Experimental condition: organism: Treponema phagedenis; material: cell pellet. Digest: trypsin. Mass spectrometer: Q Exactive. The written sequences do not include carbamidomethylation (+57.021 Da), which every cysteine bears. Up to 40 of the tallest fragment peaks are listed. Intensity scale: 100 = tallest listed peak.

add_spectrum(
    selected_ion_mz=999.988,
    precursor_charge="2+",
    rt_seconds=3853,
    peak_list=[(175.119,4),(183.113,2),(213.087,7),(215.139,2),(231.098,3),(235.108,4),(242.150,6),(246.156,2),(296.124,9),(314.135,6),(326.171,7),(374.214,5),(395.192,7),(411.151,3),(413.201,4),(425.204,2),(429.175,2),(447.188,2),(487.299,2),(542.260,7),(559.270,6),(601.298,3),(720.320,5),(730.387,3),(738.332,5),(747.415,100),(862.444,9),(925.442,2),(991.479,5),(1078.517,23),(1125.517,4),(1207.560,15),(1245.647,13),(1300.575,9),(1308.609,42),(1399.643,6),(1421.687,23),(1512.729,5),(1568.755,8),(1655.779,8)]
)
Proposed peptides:
  ETISFLTESEDPYLQAR, 0.99
Formula: C88H135N21O32
Calculated mass: 1997.9582 Da
Bond coverage: 14 of 16
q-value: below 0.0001
From protein: Phosphoenolpyruvate-protein phosphotransferase (ptsP, A0A0B7H0V0)
Matched peaks: y1 (175.119), b2-H2O (213.087), int. TI (215.139), b2 (231.098), int. SF (235.108), int. LQ (242.150), y2 (246.156), b3-H2O (326.171), y3 (374.214), b4-H2O (413.201), y4 (487.299), y6-NH3 (730.387), y6 (747.415), y7 (862.444), y8 (991.479), y9 (1078.517), y10 (1207.560), y11 (1308.609), y12 (1421.687), y13 (1568.755), y14 (1655.779)